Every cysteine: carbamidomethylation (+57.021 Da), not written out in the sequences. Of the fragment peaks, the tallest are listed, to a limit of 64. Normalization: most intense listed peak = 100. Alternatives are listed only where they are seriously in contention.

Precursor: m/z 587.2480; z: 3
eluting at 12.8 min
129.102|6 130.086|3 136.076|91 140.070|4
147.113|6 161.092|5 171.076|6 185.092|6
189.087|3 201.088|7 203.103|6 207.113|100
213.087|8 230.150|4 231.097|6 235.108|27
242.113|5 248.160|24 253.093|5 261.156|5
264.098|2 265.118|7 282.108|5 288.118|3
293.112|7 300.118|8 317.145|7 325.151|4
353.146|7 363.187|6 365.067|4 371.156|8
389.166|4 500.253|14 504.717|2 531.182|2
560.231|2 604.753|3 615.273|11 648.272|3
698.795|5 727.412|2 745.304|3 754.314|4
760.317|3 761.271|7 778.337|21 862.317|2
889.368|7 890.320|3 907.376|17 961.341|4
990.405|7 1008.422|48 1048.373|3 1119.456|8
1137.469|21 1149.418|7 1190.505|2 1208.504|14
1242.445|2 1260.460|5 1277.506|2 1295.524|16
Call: AYETSAETEYDHDTK
Reliability: 99%
Next best: none
PTMs: none
Calculated mass: 1758.7221 Da
Error: +0.1 ppm
Share of listed intensity explained: 79%
Backbone bonds with an ion: 12 of 14
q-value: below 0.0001
Residues the ladder does not order: A1-Y2, D11-H12
Fragment matches: 207.11 is a2, 136.08 is imm. Y, 1008.42 is y8, 235.11 is b2, 248.16 is y2, 1137.47 is y9, 778.34 is y6, 907.38 is y7, 1208.50 is y10, 615.27 is y5, 1119.46 is y9-H2O, 213.09 is int(ET-H2O), 201.09 is int(AE), 293.11 is int(YE), 889.37 is y7-H2O, 265.12 is int(YE-CO), 231.10 is int(ET), 147.11 is y1, 129.10 is y1-H2O, 363.19 is y3, 203.10 is int(ET-CO), 171.08 is int(TS-H2O), 242.11 is y4-NH3^2, 698.80 is y12^2, 253.09 is int(DH), 161.09 is int(TS-CO), 754.31 is y13-H2O^2, 230.15 is y2-H2O, 389.17 is int(ETSA), 760.32 is y6-H2O, 130.09 is y1-NH3, 189.09 is int(TS), 288.12 is int(SAE), 648.27 is y11^2, 604.75 is y10^2, 531.18 is int(YDHD), 504.72 is y8^2, 560.23 is y9-H2O^2, 1190.51 is y10-H2O

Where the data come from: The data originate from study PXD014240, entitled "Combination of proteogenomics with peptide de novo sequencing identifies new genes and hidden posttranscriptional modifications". Sample organism: Sordaria macrospora. The sample: strain: R19027 (wild type); genotype: wild type; genome: PRJNA391581; material: mycelium; time: 7 days; medium: BMM liquid medium; method: trypsin digestion, pH 8. The proteins underwent trypsin digestion.